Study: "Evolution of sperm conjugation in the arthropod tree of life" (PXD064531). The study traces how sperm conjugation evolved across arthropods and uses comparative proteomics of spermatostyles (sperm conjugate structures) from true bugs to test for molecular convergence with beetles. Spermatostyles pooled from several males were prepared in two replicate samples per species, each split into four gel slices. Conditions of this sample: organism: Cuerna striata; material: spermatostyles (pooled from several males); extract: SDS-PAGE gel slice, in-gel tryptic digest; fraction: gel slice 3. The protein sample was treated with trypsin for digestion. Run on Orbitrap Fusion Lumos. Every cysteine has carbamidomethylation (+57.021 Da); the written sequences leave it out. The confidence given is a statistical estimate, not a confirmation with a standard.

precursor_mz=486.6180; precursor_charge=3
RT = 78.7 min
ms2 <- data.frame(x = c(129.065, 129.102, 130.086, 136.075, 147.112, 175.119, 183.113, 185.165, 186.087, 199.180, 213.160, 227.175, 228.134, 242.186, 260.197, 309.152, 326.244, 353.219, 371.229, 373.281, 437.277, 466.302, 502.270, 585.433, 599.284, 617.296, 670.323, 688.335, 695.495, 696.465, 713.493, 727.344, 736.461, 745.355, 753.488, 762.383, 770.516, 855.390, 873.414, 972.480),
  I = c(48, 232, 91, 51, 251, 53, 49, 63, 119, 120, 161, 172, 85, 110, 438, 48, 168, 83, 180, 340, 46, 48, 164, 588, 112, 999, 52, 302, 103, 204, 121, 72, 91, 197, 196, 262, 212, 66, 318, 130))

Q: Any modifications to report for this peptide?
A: Negative.

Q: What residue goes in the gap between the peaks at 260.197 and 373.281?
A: It works out to 113.084, which fits leucine or isoleucine (L/I) (residue mass 113.084).

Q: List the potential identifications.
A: KLEMDAGQVLLLK
Match confidence: confident, 99%

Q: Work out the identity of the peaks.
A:
  129.065 internal AG
  129.102 y1-H2O
  130.086 y1-NH3
  147.112 y1
  185.165 internal VL-CO
  186.087 internal GQ
  199.180 internal LL-CO
  213.160 internal VL
  227.175 internal LL
  228.134 internal QV
  242.186 b2
  260.197 y2
  309.152 b5^2
  326.244 internal VLL
  353.219 b3-H2O
  371.229 b3
  373.281 y3
  502.270 b4
  585.433 y5
  599.284 b5-H2O
  617.296 b5
  670.323 b6-H2O
  688.335 b6
  696.465 y6-NH3
  713.493 y6
  727.344 b7-H2O
  745.355 b7
  753.488 y7-NH3
  770.516 y7
  873.414 b8
  972.480 b9

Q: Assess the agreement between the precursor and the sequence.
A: The calculated m/z is 486.6181, so the error is -0.1 ppm.

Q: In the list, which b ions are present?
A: b2, b3, b4, b5, b6, b7, b8 and b9.